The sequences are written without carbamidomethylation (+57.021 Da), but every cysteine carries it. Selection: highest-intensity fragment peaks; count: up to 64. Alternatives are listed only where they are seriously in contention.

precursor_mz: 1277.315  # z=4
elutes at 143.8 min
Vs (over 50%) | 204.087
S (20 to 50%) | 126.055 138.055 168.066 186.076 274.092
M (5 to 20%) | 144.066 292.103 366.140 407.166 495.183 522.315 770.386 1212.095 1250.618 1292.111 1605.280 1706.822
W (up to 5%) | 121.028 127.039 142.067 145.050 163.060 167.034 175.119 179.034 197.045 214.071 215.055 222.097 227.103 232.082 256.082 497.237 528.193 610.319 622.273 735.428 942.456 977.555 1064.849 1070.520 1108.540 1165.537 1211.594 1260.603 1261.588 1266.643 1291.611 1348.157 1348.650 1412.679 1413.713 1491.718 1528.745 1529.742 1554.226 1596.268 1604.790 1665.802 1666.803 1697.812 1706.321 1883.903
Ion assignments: y1 = 175.119, y4 = 522.315, y6 = 735.428, y8 = 977.555, y11 = 1266.643, y12 = 1413.713, y13 = 1528.745, y14 = 1665.802, y16 = 1883.903, y16++ = 942.456, y21++ = 1211.594, y22++ = 1291.611, y23++ = 1348.157, b5-NH3 = 497.237, b6-NH3 = 610.319, HexNAc fragment oxonium = 138.055, HexNAc fragment oxonium = 144.066, HexNAc-2H2O oxonium = 168.066, HexNAc-H2O oxonium = 186.076, HexNAc oxonium = 204.087, NeuAc-H2O oxonium = 274.092, NeuAc oxonium = 292.103, HexHexNAc oxonium = 366.140, Hex2HexNAc oxonium = 528.193, Y0++ = 1604.790, Y1++ = 1706.321, y21++ M+1 = 1212.095, y22++ M+1 = 1292.111, y23++ M+1 = 1348.650, y13 M+1 = 1529.742, Y0++ M+1 = 1605.280, y14 M+1 = 1666.803, Y1++ M+1 = 1706.822
Best hit: INGTQICPNDLVAFHDFSSDLENVPHLR with an N-glycan of about 1898 Da, composition not settled
Match probability: 90%
Not ruled out: none found

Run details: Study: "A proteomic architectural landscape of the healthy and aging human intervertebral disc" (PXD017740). The origin of the sample is Homo sapiens. Recorded for this sample: material: intervertebral disc; extract: 4M guanidine hydrochloride extract, tryptic peptides; fraction: high pH reversed-phase fraction 2. Digestion was done with trypsin. The peptide ions were fragmented by HCD; the mass spectrometer was Orbitrap Fusion Lumos.